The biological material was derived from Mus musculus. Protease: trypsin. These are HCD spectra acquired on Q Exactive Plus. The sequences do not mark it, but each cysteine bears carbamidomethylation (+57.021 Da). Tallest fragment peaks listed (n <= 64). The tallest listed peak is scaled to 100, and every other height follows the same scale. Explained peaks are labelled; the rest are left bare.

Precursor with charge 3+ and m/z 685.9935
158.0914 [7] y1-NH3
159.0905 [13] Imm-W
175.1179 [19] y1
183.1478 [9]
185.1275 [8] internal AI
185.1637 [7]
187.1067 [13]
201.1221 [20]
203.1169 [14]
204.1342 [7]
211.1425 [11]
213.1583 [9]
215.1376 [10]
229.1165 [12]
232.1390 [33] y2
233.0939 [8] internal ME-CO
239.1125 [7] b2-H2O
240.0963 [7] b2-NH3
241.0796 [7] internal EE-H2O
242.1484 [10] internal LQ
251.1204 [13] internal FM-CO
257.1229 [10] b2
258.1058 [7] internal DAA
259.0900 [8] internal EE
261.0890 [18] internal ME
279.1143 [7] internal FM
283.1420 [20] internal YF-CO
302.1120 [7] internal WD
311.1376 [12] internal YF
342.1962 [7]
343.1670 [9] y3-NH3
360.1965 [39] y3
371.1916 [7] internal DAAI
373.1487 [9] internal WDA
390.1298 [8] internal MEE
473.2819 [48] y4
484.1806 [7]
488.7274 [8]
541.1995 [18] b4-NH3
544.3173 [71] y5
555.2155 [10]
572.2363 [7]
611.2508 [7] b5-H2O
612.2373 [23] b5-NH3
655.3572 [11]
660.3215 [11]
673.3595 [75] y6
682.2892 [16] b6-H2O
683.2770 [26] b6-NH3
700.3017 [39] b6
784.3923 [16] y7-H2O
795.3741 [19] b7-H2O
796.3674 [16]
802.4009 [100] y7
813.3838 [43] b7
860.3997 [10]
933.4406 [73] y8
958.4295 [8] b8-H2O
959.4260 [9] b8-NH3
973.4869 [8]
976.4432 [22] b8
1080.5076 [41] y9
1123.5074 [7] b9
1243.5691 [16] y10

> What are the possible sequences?
1. QQWDAAIYFMEEALQGR 99%

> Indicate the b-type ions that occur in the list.
b2, b6, b7, b8 and b9.

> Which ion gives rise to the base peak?
m/z 802.4009 is y7: the last 7 residues (EEALQGR), charge 1+.

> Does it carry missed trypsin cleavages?
There are none.

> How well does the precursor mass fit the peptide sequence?
Since the calculated m/z is 685.9913, the error works out to +3.2 ppm.